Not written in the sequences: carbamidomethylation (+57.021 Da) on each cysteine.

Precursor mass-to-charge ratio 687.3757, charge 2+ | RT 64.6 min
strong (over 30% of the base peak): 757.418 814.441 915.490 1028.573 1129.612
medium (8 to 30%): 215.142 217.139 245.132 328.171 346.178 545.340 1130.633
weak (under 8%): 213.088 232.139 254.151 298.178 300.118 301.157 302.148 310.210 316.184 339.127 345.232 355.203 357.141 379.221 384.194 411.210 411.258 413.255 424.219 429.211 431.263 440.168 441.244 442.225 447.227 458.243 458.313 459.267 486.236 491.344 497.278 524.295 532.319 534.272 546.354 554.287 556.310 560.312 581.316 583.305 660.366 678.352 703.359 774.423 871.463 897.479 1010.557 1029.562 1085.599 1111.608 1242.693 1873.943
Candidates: {"MLTLTGPDSIIGR": "high"}
Monoisotopic mass: 1372.7384 Da
Mass error: -1.2 ppm
Share of listed intensity explained: 83%
Bonds covered: 10 of 12
Residues whose order the peaks leave open: G12-R13
Assignments: int(PD) = 213.088; a2 = 217.139; y2 = 232.139; b2 = 245.132; int(TLT-H2O) = 298.178; int(PDS) = 300.118; int(TLT) = 316.184; b3-H2O = 328.171; b3 = 346.178; int(GPDS) = 357.141; y7^2+ = 379.221; b4-H2O = 441.244; y9^2+ = 458.243; y4 = 458.313; b4 = 459.267; a5 = 532.319; y5 = 545.340; y11-H2O^2+ = 556.310; b5 = 560.312; int(PDSIIG) = 583.305; y6 = 660.366; y7 = 757.418; y8 = 814.441; y9-H2O = 897.479; y9 = 915.490; y10-H2O = 1010.557; y10 = 1028.573; y11-H2O = 1111.608; y11 = 1129.612; y12 = 1242.693

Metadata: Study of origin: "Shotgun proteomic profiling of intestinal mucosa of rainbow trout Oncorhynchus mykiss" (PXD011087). This one is from Oncorhynchus mykiss. Experimental condition: material: posterior intestinal mucosa; treatment: Yersinia ruckeri biotype 2 (A7959-11) bath exposure; time: 3 days post exposure; extract: FASP tryptic digest. The proteins were cleaved with trypsin. The data come from TripleTOF 5600.